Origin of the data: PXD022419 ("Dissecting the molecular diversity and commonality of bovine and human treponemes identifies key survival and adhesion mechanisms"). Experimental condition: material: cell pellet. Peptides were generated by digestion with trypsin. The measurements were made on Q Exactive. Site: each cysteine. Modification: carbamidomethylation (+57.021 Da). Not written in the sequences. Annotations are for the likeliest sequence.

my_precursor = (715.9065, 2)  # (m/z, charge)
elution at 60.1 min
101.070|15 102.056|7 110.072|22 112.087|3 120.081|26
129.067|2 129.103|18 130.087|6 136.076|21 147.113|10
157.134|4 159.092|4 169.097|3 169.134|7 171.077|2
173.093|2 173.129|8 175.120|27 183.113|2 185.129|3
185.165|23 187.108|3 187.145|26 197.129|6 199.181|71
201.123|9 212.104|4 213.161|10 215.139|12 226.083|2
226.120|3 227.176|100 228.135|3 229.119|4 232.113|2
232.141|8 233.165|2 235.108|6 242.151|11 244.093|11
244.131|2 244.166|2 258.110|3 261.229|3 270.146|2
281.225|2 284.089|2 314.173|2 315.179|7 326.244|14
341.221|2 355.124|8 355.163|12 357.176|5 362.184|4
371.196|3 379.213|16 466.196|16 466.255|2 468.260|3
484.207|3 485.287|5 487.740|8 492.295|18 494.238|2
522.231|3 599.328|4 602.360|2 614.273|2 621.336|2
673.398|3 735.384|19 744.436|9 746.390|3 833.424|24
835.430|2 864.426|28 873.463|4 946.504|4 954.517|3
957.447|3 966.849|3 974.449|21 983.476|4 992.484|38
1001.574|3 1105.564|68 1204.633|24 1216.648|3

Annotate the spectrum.
175.120 -> y1 +R | 232.141 -> y2 +G | 379.213 -> y3 +F | 492.295 -> y4 +I | 621.336 -> y5 +E | 735.384 -> y6 +N | 864.426 -> y7 +E | 992.484 -> y8 +Q | 1105.564 -> y9 +I | 1204.633 -> y10 +V | 227.176 -> b2 +IL | 326.244 -> b3 +V | 362.184 -> y3-NH3 | 487.740 -> y8-H2O²⁺ | 199.181 -> a2 | 185.165 -> internal LV-CO | 213.161 -> internal LV | 226.083 -> internal EN-H2O | 242.151 -> internal IQ | 244.093 -> internal EN | 258.110 -> internal QE | 341.221 -> internal VIQ | 357.176 -> internal NEI | 371.196 -> internal IQE | 101.070 -> immonium Q | 102.056 -> immonium E | 112.087 -> immonium R-NH3 | 120.081 -> immonium F

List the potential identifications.
ILVIQENEIFGR
Reliability: 90%
Other candidates: LLVIQENEIFGR - 10%
The sequence fits with Ile and with Leu.

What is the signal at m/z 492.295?
At m/z 492.295 the ion is y4, which denotes the last 4 residues (IFGR), charge 1+.

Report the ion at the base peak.
The ion observed at m/z 227.176 is b2. It represents the first 2 residues (IL), charge 1+.

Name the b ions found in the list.
b2 and b3.